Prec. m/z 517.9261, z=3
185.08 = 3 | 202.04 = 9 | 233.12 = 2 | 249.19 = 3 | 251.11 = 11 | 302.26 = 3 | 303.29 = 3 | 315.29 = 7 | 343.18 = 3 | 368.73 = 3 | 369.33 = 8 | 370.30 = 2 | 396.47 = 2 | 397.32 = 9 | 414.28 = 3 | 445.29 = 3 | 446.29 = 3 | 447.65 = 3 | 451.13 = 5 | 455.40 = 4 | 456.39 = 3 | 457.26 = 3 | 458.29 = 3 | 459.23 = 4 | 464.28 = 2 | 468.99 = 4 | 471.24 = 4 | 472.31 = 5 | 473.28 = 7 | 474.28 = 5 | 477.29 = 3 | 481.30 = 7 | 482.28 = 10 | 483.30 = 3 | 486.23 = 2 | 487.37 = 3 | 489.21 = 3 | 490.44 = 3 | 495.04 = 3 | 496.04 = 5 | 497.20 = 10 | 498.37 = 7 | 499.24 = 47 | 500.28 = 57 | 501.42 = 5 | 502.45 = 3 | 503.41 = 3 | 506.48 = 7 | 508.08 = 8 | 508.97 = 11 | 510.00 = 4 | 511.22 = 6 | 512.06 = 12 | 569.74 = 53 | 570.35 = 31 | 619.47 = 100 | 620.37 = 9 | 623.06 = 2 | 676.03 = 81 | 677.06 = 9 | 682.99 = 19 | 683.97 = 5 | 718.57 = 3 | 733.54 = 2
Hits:
  SNLVDEDRIEFSK [near certain, 99%]
Calculated monoisotopic mass: 1550.7577 Da
Precursor error: -0.8 ppm
Explained intensity: 39%
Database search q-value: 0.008
Source protein: Putative outer membrane protein BBA03 (BB_A03, Q44849)
Protein positions: 38-50
What each peak is: b2 = 202.04, b3 = 315.29, b4-NH3 = 397.32, b4 = 414.28, y9++ = 569.74, y10++ = 619.47, y11++ = 676.03

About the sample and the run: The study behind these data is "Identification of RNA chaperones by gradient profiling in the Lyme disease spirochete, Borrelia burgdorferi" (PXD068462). Sample: Borreliella burgdorferi. Cell lysate separated on 10-40% glycerol gradient into 20 fractions; filter-aided SDS/urea digestion with trypsin, C18 desalting; nanoAcquity BEH C18 nanoLC, LTQ Orbitrap Velos, top-10 data-dependent CID, label-free. Sample details: run type: fraction series; strain: B31-5A4; material: cell lysate; medium: BSK-II medium; extract: glycerol gradient 10-40% fraction; fraction: fraction 5. The peptides result from digestion with trypsin. Fragmentation by CID; spectra measured on LTQ Orbitrap Velos. Low-resolution MS/MS; allow 0.5 m/z on fragment masses.